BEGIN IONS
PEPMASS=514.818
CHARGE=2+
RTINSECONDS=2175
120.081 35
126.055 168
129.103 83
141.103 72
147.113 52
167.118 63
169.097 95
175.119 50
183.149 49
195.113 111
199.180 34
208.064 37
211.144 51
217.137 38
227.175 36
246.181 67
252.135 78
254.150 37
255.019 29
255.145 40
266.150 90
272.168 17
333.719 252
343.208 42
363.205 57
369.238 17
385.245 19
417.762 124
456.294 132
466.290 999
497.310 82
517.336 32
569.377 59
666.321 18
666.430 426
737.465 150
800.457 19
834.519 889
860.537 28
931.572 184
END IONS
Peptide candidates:
#1 PPPAPLLAPR - 0.99
PTMs: none
Calculated mass: 1027.6179 Da
Matched intensity: 83%
From protein: Zinc finger protein 688 (ZNF688, P0C7X2)
Measured neutral mass: 1027.621 Da
Ions assigned: {"141.103": "internal PA-CO", "167.118": "a_2", "169.097": "internal PA", "175.119": "y_1", "183.149": "internal PL-CO", "195.113": "b_2", "199.180": "internal LL-CO", "211.144": "internal PL", "227.175": "internal LL", "255.145": "y_2-NH3", "266.150": "internal PPA", "272.168": "y_2", "333.719": "y_6(2+)", "343.208": "y_3", "363.205": "b_4", "369.238": "y_7(2+)", "417.762": "y_8(2+)", "456.294": "y_4", "466.290": "y_9(2+)", "569.377": "y_5", "666.430": "y_6", "737.465": "y_7", "834.519": "y_8", "931.572": "y_9"}

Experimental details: Sample source (organism): Homo sapiens. Ions fragmented via HCD.